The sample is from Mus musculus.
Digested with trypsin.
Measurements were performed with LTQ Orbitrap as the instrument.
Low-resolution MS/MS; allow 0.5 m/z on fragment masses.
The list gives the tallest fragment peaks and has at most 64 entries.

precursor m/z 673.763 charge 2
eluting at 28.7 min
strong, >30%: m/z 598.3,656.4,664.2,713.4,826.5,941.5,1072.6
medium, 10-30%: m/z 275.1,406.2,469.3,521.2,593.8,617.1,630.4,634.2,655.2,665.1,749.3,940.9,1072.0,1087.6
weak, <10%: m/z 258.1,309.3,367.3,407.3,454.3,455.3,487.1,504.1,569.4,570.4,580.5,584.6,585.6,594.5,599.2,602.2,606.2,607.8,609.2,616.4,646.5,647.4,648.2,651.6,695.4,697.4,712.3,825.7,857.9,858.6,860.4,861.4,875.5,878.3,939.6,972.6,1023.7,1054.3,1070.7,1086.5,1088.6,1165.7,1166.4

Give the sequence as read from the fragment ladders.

Precursor: m/z 673.763; charge: 2+; neutral mass: 1345.511 Da.

The y series goes from the C-terminus, and its starting value is water plus a proton (19.018):
y 309.3: +290.3 = a gap that this step does not resolve
y 469.3: +160.0 = C(+57.02)
y 598.3: +129.0 = E
y 713.4: +115.1 = D
y 826.5: +113.1 = L/I
y 941.5: +115.0 = D
y 1072.6: +131.1 = M
Remainder from the last y ion to MH+: 273.9 = perhaps C(+57.02) + N, or H + H (order unknown)

For the b series, read from the N-terminus and start from a proton (1.007):
b2 275.1: +274.1 = perhaps C(+57.02) + N, or H + H (order unknown)
b3 406.2: +131.1 = M
b4 521.2: +115.0 = D
b5 634.2: +113.0 = L/I
b6 749.3: +115.1 = D
b7 878.3: +129.0 = E
b9 1166.4: +288.1 = perhaps C(+57.02) + K/Q (order unknown)
From the last b ion to the whole peptide (MH+ - H2O): 162.1 = a gap that this step does not resolve

From b 1166.4, y 309.3 and the neutral mass: 128.2 = K/Q

So far the sequence reads [274.1]MDLDEC(+57.02)(K/Q)[162.1], with masses in place of the unread parts. L = Leu or Ile.

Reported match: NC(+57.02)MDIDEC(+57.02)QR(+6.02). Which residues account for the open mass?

Gap 274.1 -> NC(+57.02) (274.074)
Gap 162.1 -> R(+6.02) (162.121)
Total: 1345.516 Da calculated, 1345.511 Da from the precursor.

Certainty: very strong, 99%
Annotation:
mz,ion
713.4,y5
1072.6,y8
941.5,y7
826.5,y6
598.3,y4
469.3,y3
275.1,b2
634.2,b5
406.2,b3
617.1,y9(2+) or b5-NH3
521.2,b4
749.3,b6
878.3,b7
861.4,b7-NH3
504.1,b4-NH3
309.3,y2
695.4,y5-H2O
258.1,b2-NH3
616.4,b5-H2O
599.2,y4 iso1
1166.4,b9
860.4,b7-H2O
407.3,b3 iso1